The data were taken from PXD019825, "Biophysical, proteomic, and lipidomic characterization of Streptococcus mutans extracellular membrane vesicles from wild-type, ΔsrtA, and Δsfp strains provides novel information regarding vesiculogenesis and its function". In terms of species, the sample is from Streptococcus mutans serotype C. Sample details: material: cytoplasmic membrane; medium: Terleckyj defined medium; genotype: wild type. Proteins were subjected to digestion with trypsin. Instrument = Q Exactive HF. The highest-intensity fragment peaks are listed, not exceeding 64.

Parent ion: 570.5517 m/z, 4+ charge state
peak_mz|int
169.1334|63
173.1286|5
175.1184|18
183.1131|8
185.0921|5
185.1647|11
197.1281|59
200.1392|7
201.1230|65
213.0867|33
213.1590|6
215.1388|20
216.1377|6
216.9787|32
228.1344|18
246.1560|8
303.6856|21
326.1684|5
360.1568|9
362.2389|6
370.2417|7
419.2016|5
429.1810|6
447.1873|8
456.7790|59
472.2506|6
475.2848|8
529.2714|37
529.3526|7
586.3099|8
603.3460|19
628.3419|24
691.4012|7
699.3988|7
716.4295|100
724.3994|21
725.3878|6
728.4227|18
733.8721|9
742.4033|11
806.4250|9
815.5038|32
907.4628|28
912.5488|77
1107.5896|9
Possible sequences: {"KLQVGDTAPDFSLTDTDLSKK": "strong"}
Molecular formula: C99H163N25O36
Calculated monoisotopic mass: 2278.1693 Da
Precursor mass error: +3.7 ppm
Intensity explained: 12%
Protein: Thiol peroxidase (tpx, Q8DUK3)
Location: 15-35
Protein's organism: Streptococcus mutans
Measured neutral mass: 2278.178 Da
Peak assignments: y3 = 362.2389 | y6 = 691.4012 | y7 = 806.4250 | y8 = 907.4628 | y10 = 1107.5896 | y13++ = 733.8721 | b3 = 370.2417 | b7 = 742.4033 | b7-H2O = 724.3994 | b7-NH3 = 725.3878